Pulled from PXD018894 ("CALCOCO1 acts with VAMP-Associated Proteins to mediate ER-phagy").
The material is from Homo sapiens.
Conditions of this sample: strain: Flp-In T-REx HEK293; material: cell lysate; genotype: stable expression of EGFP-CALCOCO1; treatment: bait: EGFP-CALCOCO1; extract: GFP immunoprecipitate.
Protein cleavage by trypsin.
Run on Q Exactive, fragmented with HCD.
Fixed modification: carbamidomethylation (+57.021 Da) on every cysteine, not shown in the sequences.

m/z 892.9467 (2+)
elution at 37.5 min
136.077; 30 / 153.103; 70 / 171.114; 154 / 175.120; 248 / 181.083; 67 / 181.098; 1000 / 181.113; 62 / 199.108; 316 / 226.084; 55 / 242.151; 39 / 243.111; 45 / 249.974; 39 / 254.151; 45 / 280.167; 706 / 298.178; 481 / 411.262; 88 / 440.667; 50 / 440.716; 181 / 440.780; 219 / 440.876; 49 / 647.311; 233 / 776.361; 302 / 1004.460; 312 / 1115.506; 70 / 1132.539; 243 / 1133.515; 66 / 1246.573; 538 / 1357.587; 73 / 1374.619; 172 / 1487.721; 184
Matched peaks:
- y1, 175.120
- y5, 647.311
- y6, 776.361
- y8, 1004.460
- y9, 1132.539
- y10, 1246.573
- y11, 1374.619
- y12, 1487.721
- b2, 199.108
- b3, 298.178
- b4, 411.262
- y9-NH3, 1115.506
- y11-NH3, 1357.587
- b2-H2O, 181.098
- b3-H2O, 280.167
- a2, 171.114
- internal LQ, 242.151
- internal QN, 243.111
Ranked matches:
  [Delta:H(2)C(2)]-ATVLQNQLDESQQER	85%
Modified residues: an acetaldehyde adduct on the N-terminus; Precursor mass error: +4.9 ppm; Intensity explained: 85%; Backbone bonds with an ion: 9 of 14; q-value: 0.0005; Protein match: Calcium-binding and coiled-coil domain-containing protein 1 (CALCOCO1, Q9P1Z2); Residues: 146-160; Protein's organism: Homo sapiens